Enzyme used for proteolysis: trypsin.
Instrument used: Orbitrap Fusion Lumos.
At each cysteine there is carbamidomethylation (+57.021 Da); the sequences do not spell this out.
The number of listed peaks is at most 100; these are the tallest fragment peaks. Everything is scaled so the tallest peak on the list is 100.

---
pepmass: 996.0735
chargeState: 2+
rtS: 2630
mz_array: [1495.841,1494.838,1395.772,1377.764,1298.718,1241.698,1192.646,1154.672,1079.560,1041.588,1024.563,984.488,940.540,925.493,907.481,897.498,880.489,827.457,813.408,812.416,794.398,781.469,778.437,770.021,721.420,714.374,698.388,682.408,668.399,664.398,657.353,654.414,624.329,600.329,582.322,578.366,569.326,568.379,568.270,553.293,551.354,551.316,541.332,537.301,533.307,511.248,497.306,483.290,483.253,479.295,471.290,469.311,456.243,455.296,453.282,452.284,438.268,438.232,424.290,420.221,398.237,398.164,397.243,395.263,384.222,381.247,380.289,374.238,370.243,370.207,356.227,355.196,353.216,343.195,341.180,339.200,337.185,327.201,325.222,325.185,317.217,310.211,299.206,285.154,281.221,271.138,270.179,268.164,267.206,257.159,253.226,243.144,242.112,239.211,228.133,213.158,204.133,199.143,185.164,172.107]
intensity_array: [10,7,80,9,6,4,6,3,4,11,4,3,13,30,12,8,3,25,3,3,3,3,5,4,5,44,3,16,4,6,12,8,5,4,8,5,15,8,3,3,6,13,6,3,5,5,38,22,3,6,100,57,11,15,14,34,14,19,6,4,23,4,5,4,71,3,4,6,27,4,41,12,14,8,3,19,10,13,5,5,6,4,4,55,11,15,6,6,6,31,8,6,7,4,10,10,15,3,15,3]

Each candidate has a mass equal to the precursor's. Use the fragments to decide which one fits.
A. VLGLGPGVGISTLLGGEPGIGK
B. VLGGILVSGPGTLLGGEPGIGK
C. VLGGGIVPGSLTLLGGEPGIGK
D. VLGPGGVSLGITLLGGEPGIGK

VLGGGIVPGSLTLLGGEPGIGK, labeled C. Matched b and y ions: 14 for A, 13 for B, 21 for C and 13 for D.

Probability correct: 0.99
Peak assignments: 204.133 = y2+; 317.217 = y3+; 374.238 = y4+; 471.290 = y5+; 600.329 = y6+; 657.353 = y7+; 714.374 = y8+; 827.457 = y9+; 940.540 = y10+; 1041.588 = y11+; 1154.672 = y12+; 1241.698 = y13+; 1298.718 = y14+; 1395.772 = y15+; 698.388 = y15++; 1494.838 = y16+; 213.158 = b2+; 270.179 = b3+; 327.201 = b4+; 384.222 = b5+; 497.306 = b6+; 299.206 = y3-H2O+; 356.227 = y4-H2O+; 582.322 = y6-H2O+; 1024.563 = y11-NH3+; 569.326 = y12-NH3++; 1377.764 = y15-H2O+; 479.295 = b6-H2O+; 578.366 = b7-H2O+; 185.164 = a2+; 469.311 = a6+; 228.133 = int. LGG; 242.112 = int. PGS; 268.164 = int. PGI; 285.154 = int. LGGG; 310.211 = int. IVP; 325.185 = int. PGIG; 341.180 = int. VPGS; 355.196 = int. PGSL; 456.243 = int. PGSLT; 1495.841 = y16+ 13C